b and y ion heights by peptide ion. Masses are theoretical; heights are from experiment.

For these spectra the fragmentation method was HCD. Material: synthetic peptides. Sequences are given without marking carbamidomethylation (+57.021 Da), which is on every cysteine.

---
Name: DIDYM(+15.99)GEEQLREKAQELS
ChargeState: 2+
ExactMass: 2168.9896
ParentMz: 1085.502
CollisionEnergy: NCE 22
mz: [1330.696,1210.493,1201.654,1073.595,1032.981,1027.989,976.439,971.447,969.351,960.511,913.933,911.917,847.888,840.308,832.401,812.370,804.410,675.367,654.244,547.272,507.209,476.235,344.145]
ab: [3,4,3,3,100,24,37,12,3,3,50,25,8,6,8,3,3,5,6,5,3,5,4]
annotation: ["y11+","b10+","y10+","y9+","b17++","y17++","b16++","y16++","b8+","y8+","y15++","b15++","b14++","b7+","y14++","b13++","y7+","y6+","b5+","y5+","b4+","y4+","b3+"]

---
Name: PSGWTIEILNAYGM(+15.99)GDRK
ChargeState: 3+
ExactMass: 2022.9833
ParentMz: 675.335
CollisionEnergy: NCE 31
mz: [1382.673,1253.631,1140.547,1027.463,997.535,963.973,920.457,913.420,884.451,842.383,798.906,771.367,748.382,691.840,679.319,642.325,627.319,570.777,529.241,514.235,475.262,428.193,421.695,340.163,303.214,242.114,185.092,159.092,147.113]
ab: [15,16,53,88,20,100,84,54,82,80,75,100,30,36,93,43,25,31,28,23,20,32,35,17,40,43,58,33,26]
annotation: ["y12+","y11+","y10+","y9+","b9+","y17++","y16++","y8+","b8+","y7+","y14++","b7+","y13++","y12++","y6+","b6+","y11++","y10++","b5+","y9++","y4+","b4+","y7++","y6++","y2+","b3+","b2+","immonium W","y1+"]

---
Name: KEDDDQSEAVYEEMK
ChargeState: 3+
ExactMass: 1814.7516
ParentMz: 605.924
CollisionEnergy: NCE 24
mz: [1018.396,947.359,869.407,818.316,798.370,731.284,699.302,603.226,536.238,509.702,488.199,474.183,409.662,407.196,399.689,147.113]
ab: [39,31,56,13,45,30,100,6,16,7,4,8,6,5,5,15]
annotation: ["b9+","b8+","y7+","b7+","y6+","b6+","y5+","b5+","y4+","b9++","b4+","b8++","b7++","y3+","y6++","y1+"]

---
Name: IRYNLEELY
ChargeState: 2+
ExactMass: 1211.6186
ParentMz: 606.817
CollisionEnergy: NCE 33
mz: [1031.552,918.468,789.425,660.383,547.299,459.738,395.216,330.695,295.165,270.192,182.081]
ab: [19,100,27,14,8,1,3,1,10,2,28]
annotation: ["b8+","b7+","b6+","b5+","b4+","b7++","b6++","b5++","y2+","b2+","y1+"]

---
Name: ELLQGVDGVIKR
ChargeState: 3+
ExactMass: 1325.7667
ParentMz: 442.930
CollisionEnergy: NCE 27
mz: [971.563,843.505,786.483,687.415,599.369,572.388,542.827,541.298,515.366,486.285,484.277,422.256,416.298,393.745,356.218,344.211,303.214,286.698,258.187,243.134,208.653,175.119,152.111]
ab: [1,21,4,31,2,20,37,1,3,36,1,100,13,7,1,16,5,16,1,15,1,6,1]
annotation: ["y9+","y8+","y7+","y6+","y11++","y5+","y10++","b5+","y4+","y9++","b4+","y8++","y3+","y7++","b3+","y6++","y2+","y5++","y4++","b2+","y3++","y1+","y2++"]

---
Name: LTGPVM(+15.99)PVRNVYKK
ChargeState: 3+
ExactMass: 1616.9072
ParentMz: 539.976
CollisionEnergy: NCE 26
mz: [1003.605,752.919,736.408,702.395,673.884,672.361,651.382,625.358,615.317,590.829,575.824,438.271,404.245,275.208,272.160,215.139,147.113]
ab: [1,33,1,100,12,1,1,2,1,1,3,1,1,1,1,21,2]
annotation: ["y8+","y13++","b13++","y12++","y11++","b12++","y5+","y10++","b6+","b11++","y9++","y3+","y6++","y2+","b3+","b2+","y1+"]

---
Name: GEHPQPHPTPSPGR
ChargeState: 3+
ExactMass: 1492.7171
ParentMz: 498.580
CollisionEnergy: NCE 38
mz: [945.490,848.437,783.353,711.378,646.294,614.326,585.804,549.242,513.278,473.249,424.722,421.183,416.225,392.180,356.193,329.193,324.130,257.143,187.071,175.119]
ab: [19,4,13,77,4,13,9,18,100,9,5,3,9,6,6,14,30,14,3,7]
annotation: ["y9+","y8+","b7+","y7+","b6+","y6+","y11++","b5+","y5+","y9++","y8++","b4+","y4+","b7++","y7++","y3+","b3+","y5++","b2+","y1+"]

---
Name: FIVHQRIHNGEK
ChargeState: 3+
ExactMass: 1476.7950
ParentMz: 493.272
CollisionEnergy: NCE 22
mz: [666.352,665.871,609.329,559.794,497.287,491.265,427.236,391.227,360.228,333.177,261.160,147.113]
ab: [17,7,100,26,2,9,1,1,2,1,19,5]
annotation: ["b11++","y11++","y10++","y9++","b4+","y8++","y7++","b6++","b3+","y3+","b2+","y1+"]

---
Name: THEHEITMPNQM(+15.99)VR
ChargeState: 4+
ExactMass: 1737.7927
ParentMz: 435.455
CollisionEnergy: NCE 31
mz: [979.430,848.390,760.377,747.342,663.324,634.258,553.278,549.281,505.215,490.219,424.698,421.223,374.175,368.156,332.166,317.633,283.468,274.187,253.111,239.114,175.119]
ab: [19,31,4,21,21,39,5,35,21,30,100,37,48,5,5,36,4,52,6,21,54]
annotation: ["b8+","b7+","y6+","b6+","y5+","b5+","y9++","y4+","b4+","b8++","b7++","y3+","b6++","b3+","y5++","b5++","b7+++","y2+","b4++","b2+","y1+"]